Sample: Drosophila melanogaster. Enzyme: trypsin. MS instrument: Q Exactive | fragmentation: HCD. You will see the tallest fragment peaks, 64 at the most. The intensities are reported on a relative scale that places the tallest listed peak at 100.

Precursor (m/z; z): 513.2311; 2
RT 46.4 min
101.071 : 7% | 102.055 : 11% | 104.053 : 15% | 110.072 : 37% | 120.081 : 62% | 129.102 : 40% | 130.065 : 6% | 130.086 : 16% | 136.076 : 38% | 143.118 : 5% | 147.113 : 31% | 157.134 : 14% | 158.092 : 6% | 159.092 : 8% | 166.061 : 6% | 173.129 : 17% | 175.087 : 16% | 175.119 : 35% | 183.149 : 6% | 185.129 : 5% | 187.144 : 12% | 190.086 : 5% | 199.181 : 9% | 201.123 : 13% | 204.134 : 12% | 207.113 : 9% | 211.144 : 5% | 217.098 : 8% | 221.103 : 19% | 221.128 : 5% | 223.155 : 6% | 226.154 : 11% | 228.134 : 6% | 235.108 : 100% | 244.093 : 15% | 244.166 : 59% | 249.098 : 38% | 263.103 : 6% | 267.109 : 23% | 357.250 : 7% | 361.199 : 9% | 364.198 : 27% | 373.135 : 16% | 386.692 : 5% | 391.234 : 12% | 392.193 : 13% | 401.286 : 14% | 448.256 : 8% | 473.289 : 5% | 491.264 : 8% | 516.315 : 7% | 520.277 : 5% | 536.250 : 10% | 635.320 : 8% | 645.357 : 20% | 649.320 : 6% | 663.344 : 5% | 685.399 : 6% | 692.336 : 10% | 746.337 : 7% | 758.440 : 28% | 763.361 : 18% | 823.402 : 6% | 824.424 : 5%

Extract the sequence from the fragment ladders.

Converting the precursor at m/z 513.2311 (2+) to neutral mass gives 1024.448 Da.

Here is the y series, read from the C-terminus and starting from water plus a proton (19.018):
y1 147.113: +128.095 = K
y2 244.166: +97.053 = P
y3 391.234: +147.068 = F
y4 520.277: +129.043 = E
y5 649.320: +129.043 = E
y6 763.361: +114.041 = N
From the last y ion up to MH+: 262.09 = possibly D + F, or M + M (order not shown)

From these steps alone: {262.09}NEEFPK.

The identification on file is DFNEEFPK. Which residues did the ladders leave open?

262.09 = DF (calculated 262.095)
Calculated mass 1024.450 Da; observed 1024.448 Da.

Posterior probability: 0.99
Marked peaks:
147.113  y1
244.166  y2
391.234  y3
520.277  y4
649.320  y5
763.361  y6
263.103  b2
129.102  y1-18
130.086  y1-17
226.154  y2-18
746.337  y6-17
235.108  a2
373.135  internal NEE
102.055  imm. E
120.081  imm. F